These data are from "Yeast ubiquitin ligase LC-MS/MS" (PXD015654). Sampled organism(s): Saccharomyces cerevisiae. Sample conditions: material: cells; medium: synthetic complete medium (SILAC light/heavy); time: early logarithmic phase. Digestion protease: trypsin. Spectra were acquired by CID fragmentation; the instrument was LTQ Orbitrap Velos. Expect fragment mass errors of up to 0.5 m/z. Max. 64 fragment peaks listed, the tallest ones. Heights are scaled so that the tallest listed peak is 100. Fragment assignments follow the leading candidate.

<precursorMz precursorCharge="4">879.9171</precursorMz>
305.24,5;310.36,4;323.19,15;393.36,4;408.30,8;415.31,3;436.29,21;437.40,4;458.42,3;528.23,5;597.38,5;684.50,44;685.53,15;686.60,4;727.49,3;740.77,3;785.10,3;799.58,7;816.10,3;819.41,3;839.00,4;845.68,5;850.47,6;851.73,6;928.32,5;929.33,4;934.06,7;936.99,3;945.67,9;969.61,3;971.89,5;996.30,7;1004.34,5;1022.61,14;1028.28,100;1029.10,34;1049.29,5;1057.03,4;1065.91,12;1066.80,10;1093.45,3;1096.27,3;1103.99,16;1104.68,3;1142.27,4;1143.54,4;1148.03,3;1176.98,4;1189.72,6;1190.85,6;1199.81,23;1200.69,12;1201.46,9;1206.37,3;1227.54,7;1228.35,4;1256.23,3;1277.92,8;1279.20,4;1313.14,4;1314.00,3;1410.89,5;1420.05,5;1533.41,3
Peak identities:
458.42  y4+
684.50  y6+
799.58  y7+
969.61  y9+
1189.72  y11+
1148.03  y20++
1277.92  y23++
1028.28  y28+++
1065.91  y29+++
1103.99  y30+++
323.19  b3+
436.29  b4+
850.47  b8+
1096.27  b20++
305.24  b3-H2O+
408.30  a4+
437.40  b4+ 13C
685.53  y6+ 13C
Assignment: AHNIPAMDLTTGQC(cam)HITSQNHGYAVDPETLPK
Assignment confidence: fairly high, 90%
Modifications: carbamidomethylation on C14
Molecular formula: C150H234N44O50S2
Error: -4.8 ppm
Intensity explained: 50%
Backbone bonds with an ion: 12 of 31
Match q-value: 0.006
Species: Saccharomyces cerevisiae
Measured neutral mass: 3515.639 Da